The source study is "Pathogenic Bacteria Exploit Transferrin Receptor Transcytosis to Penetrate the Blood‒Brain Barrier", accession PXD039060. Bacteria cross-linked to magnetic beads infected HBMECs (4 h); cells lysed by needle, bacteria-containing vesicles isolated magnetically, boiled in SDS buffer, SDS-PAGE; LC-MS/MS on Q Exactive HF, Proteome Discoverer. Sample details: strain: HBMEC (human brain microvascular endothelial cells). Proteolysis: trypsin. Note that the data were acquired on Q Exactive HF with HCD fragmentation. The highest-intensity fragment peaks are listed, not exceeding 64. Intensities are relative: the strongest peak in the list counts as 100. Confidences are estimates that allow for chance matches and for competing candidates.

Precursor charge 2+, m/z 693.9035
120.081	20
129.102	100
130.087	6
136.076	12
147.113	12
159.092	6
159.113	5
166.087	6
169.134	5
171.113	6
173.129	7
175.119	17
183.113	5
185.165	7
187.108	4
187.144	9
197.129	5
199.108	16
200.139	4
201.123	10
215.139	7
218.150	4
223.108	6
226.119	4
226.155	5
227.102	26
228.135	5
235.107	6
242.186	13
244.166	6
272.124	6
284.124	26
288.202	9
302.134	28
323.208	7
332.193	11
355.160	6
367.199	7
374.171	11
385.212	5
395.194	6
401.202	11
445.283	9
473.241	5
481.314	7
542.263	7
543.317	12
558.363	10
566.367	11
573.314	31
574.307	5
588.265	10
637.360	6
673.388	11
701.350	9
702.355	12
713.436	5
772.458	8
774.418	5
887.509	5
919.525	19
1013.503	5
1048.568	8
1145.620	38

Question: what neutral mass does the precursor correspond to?
It comes to 1385.792 Da, via (m/z − 1.00728) × 2.

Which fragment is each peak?
imm. F: 120.081
y1-H2O: 129.102
y1-NH3: 130.087
y1: 147.113
y2-H2O: 200.139
y2-NH3: 201.123
y2: 218.150
b2: 242.186
y3: 332.193
internal-PEF: 374.171
internal-PEFV: 473.241
y5: 558.363
y10^2+: 573.314
internal-PEFVD: 588.265
y11^2+: 637.360
y6: 673.388
internal-PEFVDI: 701.350
y7: 772.458
y8: 919.525
y9: 1048.568
y10: 1145.620

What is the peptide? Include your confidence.
LKPEFVDIINAK, firm